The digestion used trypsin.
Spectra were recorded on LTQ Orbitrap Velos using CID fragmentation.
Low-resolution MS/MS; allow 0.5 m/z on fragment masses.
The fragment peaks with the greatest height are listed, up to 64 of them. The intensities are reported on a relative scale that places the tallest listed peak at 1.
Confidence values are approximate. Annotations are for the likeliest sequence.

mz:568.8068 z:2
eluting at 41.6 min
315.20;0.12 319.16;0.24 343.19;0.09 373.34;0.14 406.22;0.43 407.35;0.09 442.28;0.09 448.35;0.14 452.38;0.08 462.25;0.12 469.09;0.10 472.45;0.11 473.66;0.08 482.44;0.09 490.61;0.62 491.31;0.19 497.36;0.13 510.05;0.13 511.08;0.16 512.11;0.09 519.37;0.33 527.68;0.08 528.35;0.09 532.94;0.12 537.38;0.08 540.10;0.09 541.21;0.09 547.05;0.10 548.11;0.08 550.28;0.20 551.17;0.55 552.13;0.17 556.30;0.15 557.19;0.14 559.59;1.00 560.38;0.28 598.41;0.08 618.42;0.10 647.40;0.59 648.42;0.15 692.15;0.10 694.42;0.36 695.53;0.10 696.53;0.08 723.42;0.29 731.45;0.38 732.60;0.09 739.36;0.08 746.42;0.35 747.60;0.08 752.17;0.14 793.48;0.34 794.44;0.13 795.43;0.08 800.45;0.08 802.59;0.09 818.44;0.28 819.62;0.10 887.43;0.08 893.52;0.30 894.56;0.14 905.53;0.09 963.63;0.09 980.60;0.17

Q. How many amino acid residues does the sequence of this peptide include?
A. It contains 11 residues.

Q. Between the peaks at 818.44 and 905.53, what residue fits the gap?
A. The gap amounts to 87.09; the matching residue is serine (S) at residue mass 87.03.

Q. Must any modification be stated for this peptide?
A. The answer is no.

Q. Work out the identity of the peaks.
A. y(3)+ (319.16); y(4)+ (406.22); y(4)+ iso1 (407.35); y(5)+ (519.37); precursor-H2O++ (559.59); b(6)+ (618.42); y(6)+ (647.40); y(6)+ iso1 (648.42); b(7)+ (731.45); b(7)+ iso1 (732.60); y(7)+ (746.42); y(7)+ iso1 (747.60); b(8)-H2O+ (800.45); b(8)+ (818.44); b(8)+ iso1 (819.62); b(9)-H2O+ (887.43); y(8)+ (893.52); y(8)+ iso1 (894.56); b(9)+ (905.53); y(9)+ (980.60)

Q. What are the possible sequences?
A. GVSFVQLSSGR
Estimated probability: 99%

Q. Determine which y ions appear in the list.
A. y3, y4, y5, y6, y7, y8 and y9.

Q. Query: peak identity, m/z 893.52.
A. Assignment for m/z 893.52: y(8)+, i.e. the last 8 residues (FVQLSSGR), charge 1+.